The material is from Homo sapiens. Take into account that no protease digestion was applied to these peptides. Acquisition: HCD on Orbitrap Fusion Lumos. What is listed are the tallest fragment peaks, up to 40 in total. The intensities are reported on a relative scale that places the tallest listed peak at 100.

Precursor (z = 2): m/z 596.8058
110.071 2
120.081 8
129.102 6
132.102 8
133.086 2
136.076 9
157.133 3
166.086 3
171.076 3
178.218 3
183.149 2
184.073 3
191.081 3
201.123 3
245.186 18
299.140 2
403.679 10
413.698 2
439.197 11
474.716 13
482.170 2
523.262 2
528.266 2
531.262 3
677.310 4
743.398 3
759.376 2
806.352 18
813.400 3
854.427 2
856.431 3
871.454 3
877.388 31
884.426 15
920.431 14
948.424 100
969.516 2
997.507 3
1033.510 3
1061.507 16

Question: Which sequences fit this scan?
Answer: RPM(+15.99)EFEAALL, very strong

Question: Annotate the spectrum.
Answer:
* 120.081 = imm(F)
* 132.102 = y1
* 245.186 = y2
* 403.679 = b6^2
* 439.197 = b7^2
* 474.716 = b8^2
* 531.262 = b9^2
* 677.310 = b5
* 806.352 = b6
* 877.388 = b7
* 884.426 = b8-CH4SO
* 920.431 = a8
* 948.424 = b8
* 997.507 = b9-CH4SO
* 1033.510 = a9
* 1061.507 = b9

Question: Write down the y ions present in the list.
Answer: y1 and y2.

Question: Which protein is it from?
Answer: Akirin-1 (AKIRIN1, Q9H9L7), residues 9 to 18.

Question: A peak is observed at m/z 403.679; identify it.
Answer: mz=403.679; ion=b6^2; description=the first 6 residues (RPMEFE), charge 2+

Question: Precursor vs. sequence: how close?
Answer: The expected m/z is 596.8052, making the error +1.0 ppm.